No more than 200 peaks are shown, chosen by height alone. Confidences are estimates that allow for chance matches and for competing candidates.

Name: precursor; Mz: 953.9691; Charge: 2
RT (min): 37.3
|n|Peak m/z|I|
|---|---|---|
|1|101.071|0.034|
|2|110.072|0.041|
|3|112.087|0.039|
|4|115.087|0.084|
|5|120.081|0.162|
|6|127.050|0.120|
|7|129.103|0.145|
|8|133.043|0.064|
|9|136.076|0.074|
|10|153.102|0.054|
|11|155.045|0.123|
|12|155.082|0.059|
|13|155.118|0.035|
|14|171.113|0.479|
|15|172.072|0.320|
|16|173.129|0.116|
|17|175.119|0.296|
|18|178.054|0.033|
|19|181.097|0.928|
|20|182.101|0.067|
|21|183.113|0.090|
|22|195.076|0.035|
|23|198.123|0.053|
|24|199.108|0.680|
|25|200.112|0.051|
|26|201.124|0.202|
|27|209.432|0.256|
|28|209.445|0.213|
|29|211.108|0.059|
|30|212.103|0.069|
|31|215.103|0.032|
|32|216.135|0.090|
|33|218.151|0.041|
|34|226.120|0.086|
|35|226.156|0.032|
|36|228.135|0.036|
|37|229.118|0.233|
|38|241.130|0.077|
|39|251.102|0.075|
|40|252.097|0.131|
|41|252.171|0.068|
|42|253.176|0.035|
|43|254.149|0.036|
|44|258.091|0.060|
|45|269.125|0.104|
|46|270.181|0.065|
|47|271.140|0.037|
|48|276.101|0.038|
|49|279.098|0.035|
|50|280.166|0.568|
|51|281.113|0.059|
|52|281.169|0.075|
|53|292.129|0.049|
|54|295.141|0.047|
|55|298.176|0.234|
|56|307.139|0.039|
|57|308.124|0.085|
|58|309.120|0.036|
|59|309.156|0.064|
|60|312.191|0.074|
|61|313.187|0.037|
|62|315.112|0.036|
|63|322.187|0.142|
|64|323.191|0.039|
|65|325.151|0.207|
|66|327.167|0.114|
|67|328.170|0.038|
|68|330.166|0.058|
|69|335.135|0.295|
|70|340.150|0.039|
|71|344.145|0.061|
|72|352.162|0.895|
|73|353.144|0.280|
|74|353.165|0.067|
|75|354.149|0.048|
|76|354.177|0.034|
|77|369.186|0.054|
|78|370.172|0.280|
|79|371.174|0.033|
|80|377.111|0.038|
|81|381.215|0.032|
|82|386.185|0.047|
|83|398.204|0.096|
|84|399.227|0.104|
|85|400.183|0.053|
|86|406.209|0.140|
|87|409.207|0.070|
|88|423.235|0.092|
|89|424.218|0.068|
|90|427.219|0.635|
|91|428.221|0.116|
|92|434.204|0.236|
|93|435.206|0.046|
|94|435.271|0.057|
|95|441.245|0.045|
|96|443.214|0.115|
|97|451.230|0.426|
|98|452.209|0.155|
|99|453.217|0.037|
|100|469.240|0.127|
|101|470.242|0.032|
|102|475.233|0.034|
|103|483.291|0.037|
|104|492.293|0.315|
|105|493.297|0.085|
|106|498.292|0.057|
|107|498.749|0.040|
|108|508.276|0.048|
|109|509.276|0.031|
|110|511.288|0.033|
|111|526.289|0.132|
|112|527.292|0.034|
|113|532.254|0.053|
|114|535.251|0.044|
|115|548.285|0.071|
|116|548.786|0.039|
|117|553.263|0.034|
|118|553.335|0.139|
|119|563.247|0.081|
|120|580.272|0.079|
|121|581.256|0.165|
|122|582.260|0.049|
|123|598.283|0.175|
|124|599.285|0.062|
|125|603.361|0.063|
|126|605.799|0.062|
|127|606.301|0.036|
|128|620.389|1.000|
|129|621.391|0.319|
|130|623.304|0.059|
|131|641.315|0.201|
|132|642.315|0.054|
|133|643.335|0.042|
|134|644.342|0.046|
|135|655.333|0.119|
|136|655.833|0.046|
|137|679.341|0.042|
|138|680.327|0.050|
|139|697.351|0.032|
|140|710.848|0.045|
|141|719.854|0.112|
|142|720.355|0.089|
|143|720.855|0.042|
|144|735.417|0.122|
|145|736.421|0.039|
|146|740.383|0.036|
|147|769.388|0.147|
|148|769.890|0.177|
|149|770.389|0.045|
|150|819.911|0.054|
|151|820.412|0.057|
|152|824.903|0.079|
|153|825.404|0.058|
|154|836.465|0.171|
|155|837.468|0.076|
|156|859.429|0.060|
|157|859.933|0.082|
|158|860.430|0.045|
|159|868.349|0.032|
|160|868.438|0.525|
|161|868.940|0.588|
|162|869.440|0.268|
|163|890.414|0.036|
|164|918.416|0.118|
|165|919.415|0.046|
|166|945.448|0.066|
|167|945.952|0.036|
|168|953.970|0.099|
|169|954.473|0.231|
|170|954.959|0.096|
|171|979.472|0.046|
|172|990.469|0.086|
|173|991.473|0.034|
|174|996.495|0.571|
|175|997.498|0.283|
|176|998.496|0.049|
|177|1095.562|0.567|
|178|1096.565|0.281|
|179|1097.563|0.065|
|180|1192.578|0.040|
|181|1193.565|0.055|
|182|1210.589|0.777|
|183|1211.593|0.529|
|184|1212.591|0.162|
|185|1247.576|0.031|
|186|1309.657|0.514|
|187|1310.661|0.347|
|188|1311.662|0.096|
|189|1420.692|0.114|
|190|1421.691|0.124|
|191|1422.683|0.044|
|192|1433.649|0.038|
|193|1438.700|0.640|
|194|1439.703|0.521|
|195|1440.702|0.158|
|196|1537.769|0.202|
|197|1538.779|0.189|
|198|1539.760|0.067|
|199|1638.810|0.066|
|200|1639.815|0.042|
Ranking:
1) GNPTVEVDVC(cam)TDKGLFR, probability 99%
Modified residues: carbamidomethylation on C10 | Elemental formula: C81H131N23O28S | Precursor mass error: -1.0 ppm | Cleavages seen: 15 of 16 | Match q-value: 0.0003 | Observed mass: 1905.924 Da | Order not shown by the fragments: G1-N2
Fragment matches: 112.09 [Imm-R-NH3]; 120.08 [Imm-F]; 133.04 [Imm-C(cam)]; 155.05 [b2-NH3]; 171.11 [int(GL)]; 172.07 [b2]; 173.13 [int(TV-CO)]; 175.12 [y1]; 181.10 [int(PT-H2O)]; 182.10 [int(PT-H2O) isotope]; 183.11 [int(TV-H2O)]; 199.11 [int(PT)]; 200.11 [int(PT) isotope]; 201.12 [int(TV)]; 211.11 [int(VE-H2O)]; 212.10 [int(NP)]; 215.10 [int(VD)]; 229.12 [int(VE)]; 241.13 [a3]; 252.10 [b3-NH3]; 269.13 [b3]; 280.17 [int(PTV-H2O)]; 281.17 [int(PTV-H2O) isotope]; 298.18 [int(PTV)]; 322.19 [y2]; 323.19 [y2 isotope]; 330.17 [int(TVE)]; 344.15 [int(EVD)]; 352.16 [b4-H2O]; 353.14 [b4-NH3]; 353.17 [b4-H2O isotope]; 354.15 [b4-NH3 isotope]; 370.17 [b4]; 371.17 [b4 isotope]; 377.11 [int(C(cam)TD)]; 427.22 [int(PTVE)]; 428.22 [int(PTVE) isotope]; 435.27 [y3]; 441.25 [a5]; 443.21 [int(VEVD)]; 451.23 [b5-H2O]; 452.21 [b5-NH3]; 453.22 [b5-NH3 isotope]; 469.24 [b5]; 470.24 [b5 isotope]; 492.29 [y4]; 493.30 [y4 isotope]; 498.75 [y8^2+]; 526.29 [int(PTVEV)]; 527.29 [int(PTVEV) isotope]; 548.29 [y9^2+]; 548.79 [y9^2+ isotope]; 580.27 [b6-H2O]; 581.26 [b6-NH3]; 582.26 [b6-NH3 isotope]; 598.28 [b6]; 599.29 [b6 isotope]; 603.36 [y5-NH3]; 605.80 [y10^2+]; 606.30 [y10^2+ isotope]; 620.39 [y5]; 621.39 [y5 isotope]; 641.32 [int(PTVEVD)]; 642.32 [int(PTVEVD) isotope]; 655.33 [y11^2+]; 655.83 [y11^2+ isotope]; 679.34 [b7-H2O]; 680.33 [b7-NH3]; 697.35 [b7]; 710.85 [y12-H2O^2+]; 719.85 [y12^2+]; 720.36 [y12^2+ isotope]; 720.86 [y12^2+ 2nd isotope]; 735.42 [y6]; 736.42 [y6 isotope]; 769.39 [y13^2+]; 769.89 [y13^2+ isotope]; 770.39 [y13^2+ 2nd isotope]; 819.91 [y14^2+]; 820.41 [y14^2+ isotope]; 836.47 [y7]; 837.47 [y7 isotope]; 859.43 [y15-H2O^2+]; 859.93 [y15-NH3^2+]; 860.43 [y15-NH3^2+ isotope]; 868.44 [y15^2+]; 868.94 [y15^2+ isotope]; 869.44 [y15^2+ 2nd isotope]; 945.45 [precursor-NH3^2+]; 945.95 [precursor-NH3^2+ isotope]; 953.97 [precursor^2+]; 979.47 [y8-NH3]; 996.50 [y8]; 997.50 [y8 isotope]; 998.50 [y8 2nd isotope]; 1095.56 [y9]; 1096.57 [y9 isotope]; 1097.56 [y9 2nd isotope]; 1192.58 [y10-H2O]; 1193.57 [y10-NH3]; 1210.59 [y10]; 1211.59 [y10 isotope]; 1212.59 [y10 2nd isotope]; 1309.66 [y11]; 1310.66 [y11 isotope]; 1311.66 [y11 2nd isotope]; 1420.69 [y12-H2O]; 1421.69 [y12-H2O isotope]; 1422.68 [y12-H2O 2nd isotope]; 1438.70 [y12]; 1439.70 [y12 isotope]; 1440.70 [y12 2nd isotope]; 1537.77 [y13]; 1538.78 [y13 isotope]; 1638.81 [y14]; 1639.82 [y14 isotope]

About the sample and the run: This sample is of Macrostomum lignano origin. Digestion of the proteins employed trypsin. Acquisition: HCD on Q Exactive.